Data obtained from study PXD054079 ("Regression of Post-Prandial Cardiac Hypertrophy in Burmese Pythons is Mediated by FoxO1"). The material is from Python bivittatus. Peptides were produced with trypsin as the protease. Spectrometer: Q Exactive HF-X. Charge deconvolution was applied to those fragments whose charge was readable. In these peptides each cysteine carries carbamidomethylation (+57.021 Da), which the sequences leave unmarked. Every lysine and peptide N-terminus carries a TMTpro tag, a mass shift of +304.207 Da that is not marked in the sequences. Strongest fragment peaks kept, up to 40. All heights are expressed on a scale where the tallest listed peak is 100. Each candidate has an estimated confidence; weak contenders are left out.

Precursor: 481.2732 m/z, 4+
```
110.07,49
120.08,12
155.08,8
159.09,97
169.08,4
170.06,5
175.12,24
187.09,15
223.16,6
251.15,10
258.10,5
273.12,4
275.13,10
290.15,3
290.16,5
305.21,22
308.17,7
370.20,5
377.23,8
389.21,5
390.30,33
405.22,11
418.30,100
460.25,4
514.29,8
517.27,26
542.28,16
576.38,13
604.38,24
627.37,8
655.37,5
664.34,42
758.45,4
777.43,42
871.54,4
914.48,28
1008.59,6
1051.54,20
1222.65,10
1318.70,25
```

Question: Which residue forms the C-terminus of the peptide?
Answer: Arginine, R.

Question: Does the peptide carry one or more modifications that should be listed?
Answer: Modifications to report: none.

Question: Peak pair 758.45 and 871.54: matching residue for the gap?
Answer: Observed difference: 113.09. Matching residue: leucine or isoleucine (L/I). Residue mass: 113.08.

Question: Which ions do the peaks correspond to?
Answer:
175.12 y1+ +R
290.15 y2+ +D
389.21 y3+ +V
460.25 y4+ +A
517.27 y5+ +G
664.34 y6+ +F
777.43 y7+ +L
914.48 y8+ +H
1051.54 y9+ +H
1318.70 y12+ +PGI
418.30 b1+ +L
604.38 b2+ +W
758.45 b4+ +PG
871.54 b5+ +I
1008.59 b6+ +H
273.12 y2-NH3+
390.30 a1+
576.38 a2+
155.08 int PG
223.16 int IH-CO
251.15 int IH
275.13 int HH
308.17 int GIH
405.22 int PGIH
542.28 int PGIHH
655.37 int PGIHHL
110.07 immonium H
120.08 immonium F
159.09 immonium W
305.21 tag ion

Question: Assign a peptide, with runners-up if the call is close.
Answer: LWPGIHHLFGAVDR, 0.99

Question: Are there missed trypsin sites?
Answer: Count: 0.

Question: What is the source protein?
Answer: Lipase maturation factor (LMF2, A0A9F2R9J5), residues 423 to 436.

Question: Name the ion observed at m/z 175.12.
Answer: The ion observed at m/z 175.12 is y1+. It represents the last residue (R), charge 1+.